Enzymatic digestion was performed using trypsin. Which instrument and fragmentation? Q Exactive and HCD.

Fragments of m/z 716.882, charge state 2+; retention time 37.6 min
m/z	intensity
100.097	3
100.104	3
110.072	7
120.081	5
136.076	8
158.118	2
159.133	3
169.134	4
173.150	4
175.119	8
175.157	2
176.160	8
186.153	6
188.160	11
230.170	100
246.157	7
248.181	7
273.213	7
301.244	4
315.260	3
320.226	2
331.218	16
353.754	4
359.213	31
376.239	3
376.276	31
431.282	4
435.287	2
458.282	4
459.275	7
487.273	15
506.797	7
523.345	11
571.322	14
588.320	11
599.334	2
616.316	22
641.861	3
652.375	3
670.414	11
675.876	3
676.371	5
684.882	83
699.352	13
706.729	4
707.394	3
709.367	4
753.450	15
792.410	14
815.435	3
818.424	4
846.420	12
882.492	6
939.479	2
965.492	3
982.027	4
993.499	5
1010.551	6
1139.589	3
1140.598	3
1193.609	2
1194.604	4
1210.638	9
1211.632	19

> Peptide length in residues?
7 residues in total.

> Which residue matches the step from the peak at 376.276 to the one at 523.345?
The residue matching the gap of 147.069 is phenylalanine (F), residue mass 147.068.

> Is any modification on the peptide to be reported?
Yes, it has a TMT 6/10/11-plex tag on the N-terminus, oxidation on M4 and a TMT 6/10/11-plex tag on K7.

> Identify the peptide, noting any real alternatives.
* (tmt)-EQEM(ox)FFK(tmt), 99%

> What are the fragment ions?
{"120.081": "imm(F)", "230.170": "cleaved tag", "331.218": "a1", "359.213": "b1", "376.276": "y1", "459.275": "a2", "487.273": "b2", "523.345": "y2", "588.320": "a3", "616.316": "b3", "670.414": "y3", "684.882": "parent-CH4SO(2+)", "699.352": "b4-CH4SO", "753.450": "y4-CH4SO", "846.420": "b5-CH4SO", "882.492": "y5-CH4SO", "1010.551": "y6-CH4SO"}

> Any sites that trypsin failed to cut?
Missed sites: 0.

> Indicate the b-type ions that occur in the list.
b1, b2 and b3.

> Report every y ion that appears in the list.
y1, y2 and y3.